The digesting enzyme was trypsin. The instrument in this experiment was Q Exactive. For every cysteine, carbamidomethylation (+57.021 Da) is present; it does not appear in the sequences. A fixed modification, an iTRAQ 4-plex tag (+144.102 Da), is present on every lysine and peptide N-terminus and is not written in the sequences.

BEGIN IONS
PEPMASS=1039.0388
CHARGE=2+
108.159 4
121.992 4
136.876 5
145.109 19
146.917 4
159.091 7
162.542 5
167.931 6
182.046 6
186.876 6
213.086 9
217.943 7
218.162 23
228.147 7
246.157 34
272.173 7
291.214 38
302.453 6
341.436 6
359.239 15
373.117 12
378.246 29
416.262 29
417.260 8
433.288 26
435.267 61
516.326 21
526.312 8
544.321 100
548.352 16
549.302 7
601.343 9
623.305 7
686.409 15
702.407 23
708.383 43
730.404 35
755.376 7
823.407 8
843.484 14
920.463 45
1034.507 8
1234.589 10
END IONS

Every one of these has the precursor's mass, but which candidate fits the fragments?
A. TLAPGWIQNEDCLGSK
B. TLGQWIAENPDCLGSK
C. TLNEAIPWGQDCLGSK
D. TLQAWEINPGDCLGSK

Option B.

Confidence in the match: near certain, 99%
Peak labels: 291.214 [y1], 378.246 [y2], 435.267 [y3], 548.352 [y4], 708.383 [y5], 823.407 [y6], 920.463 [y7], 1034.507 [y8], 1234.589 [y10], 246.157 [b1], 359.239 [b2], 416.262 [b3], 544.321 [b4], 730.404 [b5], 843.484 [b6], 417.260 [y3-H2O], 526.312 [b4-H2O], 218.162 [a1], 516.326 [a4], 702.407 [a5], 213.086 [PD internal], 373.117 [PDC internal], 159.091 [imm. W], 145.109 [cleaved tag]